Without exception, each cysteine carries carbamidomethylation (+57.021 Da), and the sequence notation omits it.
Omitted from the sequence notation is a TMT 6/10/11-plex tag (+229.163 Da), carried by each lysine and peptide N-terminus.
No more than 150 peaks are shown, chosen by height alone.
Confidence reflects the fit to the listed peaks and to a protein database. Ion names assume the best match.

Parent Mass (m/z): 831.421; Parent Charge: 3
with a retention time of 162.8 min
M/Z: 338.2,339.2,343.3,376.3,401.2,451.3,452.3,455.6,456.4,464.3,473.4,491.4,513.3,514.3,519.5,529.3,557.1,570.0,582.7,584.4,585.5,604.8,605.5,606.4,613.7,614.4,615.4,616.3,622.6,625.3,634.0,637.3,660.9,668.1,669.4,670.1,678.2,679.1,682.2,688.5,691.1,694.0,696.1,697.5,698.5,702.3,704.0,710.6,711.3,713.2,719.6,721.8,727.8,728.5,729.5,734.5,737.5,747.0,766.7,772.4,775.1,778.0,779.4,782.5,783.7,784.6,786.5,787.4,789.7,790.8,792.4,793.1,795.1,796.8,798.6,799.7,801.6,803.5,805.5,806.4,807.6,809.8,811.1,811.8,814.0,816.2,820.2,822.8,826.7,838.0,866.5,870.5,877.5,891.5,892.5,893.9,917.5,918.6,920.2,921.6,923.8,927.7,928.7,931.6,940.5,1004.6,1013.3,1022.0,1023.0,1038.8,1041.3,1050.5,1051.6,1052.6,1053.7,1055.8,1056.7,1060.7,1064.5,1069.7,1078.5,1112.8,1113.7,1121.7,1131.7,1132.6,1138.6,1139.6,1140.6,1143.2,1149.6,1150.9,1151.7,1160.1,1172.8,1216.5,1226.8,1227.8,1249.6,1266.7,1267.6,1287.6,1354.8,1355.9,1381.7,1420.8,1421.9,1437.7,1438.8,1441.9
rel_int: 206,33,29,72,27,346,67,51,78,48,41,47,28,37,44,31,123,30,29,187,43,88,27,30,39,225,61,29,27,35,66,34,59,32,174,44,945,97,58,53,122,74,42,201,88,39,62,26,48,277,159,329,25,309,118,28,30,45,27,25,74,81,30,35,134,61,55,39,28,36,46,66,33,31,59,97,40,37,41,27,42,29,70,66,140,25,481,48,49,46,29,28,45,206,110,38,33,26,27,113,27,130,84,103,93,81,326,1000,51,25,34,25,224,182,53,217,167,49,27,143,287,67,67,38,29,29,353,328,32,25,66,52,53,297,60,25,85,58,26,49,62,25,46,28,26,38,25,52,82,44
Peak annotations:
y2 +YR 338.2
y3 +L 451.3
y4 +Y 614.4
y5 +N 728.5
y6 +Y 891.5
y7 +C 1051.6
y8 +S 1138.6
y9 +Q 1266.7
y10++ +N 691.1
y11 +G 1437.7
y11++ 719.6
y12++ +Q 783.7
b1 +L 343.3
b2 +L 456.4
b3 +Q 584.4
b4 +L 697.5
b5 +E 826.7
b6 +T 927.7
b7 +Q 1055.8
b8 +G 1112.8
b8++ 557.1
b9 +N 1226.8
b10 +Q 1354.8
b10++ 678.2
b11 +S 1441.9
b11++ 721.8
b14++ +CYN 940.5
b15++ +Y 1022.0
b9-H2O++ 604.8
y3 isotope 452.3
b3 isotope 585.5
y4 isotope 615.4
b4 isotope 698.5
y5 isotope 729.5
y6 isotope 892.5
b6 isotope 928.7
y7 isotope 1052.6
b7 isotope 1056.7
b9 isotope 1227.8
b10 isotope 1355.9
Assignment: LLQLETQGNQSCYNYLYR
Posterior probability: 99%
Lower-ranked matches: n/a
Formula: C107[13C]4H171N28[15N]O34S; Monoisotopic mass: 2491.2368 Da; Bond coverage: 16 of 17; Source protein: Protein C1orf43 (C1orf43, Q9BWL3); Organism: Homo sapiens; Measured neutral mass: 2491.241 Da

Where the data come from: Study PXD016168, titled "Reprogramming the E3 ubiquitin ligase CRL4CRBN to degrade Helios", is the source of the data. Sampled organism(s): Homo sapiens. For digestion, trypsin was used. MS/MS on Orbitrap Fusion Lumos, fragmentation by CID. Expect fragment mass errors of up to 0.5 m/z.